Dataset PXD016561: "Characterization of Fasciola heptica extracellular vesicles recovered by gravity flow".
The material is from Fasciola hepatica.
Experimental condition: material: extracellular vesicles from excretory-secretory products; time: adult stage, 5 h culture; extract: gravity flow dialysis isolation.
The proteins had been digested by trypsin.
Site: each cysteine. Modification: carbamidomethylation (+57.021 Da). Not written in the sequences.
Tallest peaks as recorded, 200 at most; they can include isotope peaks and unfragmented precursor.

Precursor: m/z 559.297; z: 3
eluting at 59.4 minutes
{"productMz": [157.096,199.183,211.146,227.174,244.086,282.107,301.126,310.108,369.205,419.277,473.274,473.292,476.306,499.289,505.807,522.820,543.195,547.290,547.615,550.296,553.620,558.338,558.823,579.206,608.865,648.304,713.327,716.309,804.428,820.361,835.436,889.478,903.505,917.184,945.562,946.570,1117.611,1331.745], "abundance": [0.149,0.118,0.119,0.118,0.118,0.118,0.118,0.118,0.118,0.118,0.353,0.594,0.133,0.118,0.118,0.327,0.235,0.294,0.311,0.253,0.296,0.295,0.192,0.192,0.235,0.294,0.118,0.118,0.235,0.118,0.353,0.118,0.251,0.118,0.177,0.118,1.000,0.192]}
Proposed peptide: ESENTAVPLVHGGPLR
Posterior probability: 90%
Chemical formula: C72H118N22O24
Calculated mass: 1674.8689 Da
Matched intensity: 25%
Observed mass: 1674.869 Da
Stretches of unproven order: E1-N4, T5-A6, P8-H11, G12-R16
Fragment assignments: 499.289 (y5); 945.562 (y9); 473.292 (y9^2); 522.820 (y10^2); 608.865 (y12^2); 543.195 (b5-H2O); 553.620 (precursor-NH3^3); 946.570 (y9 13C)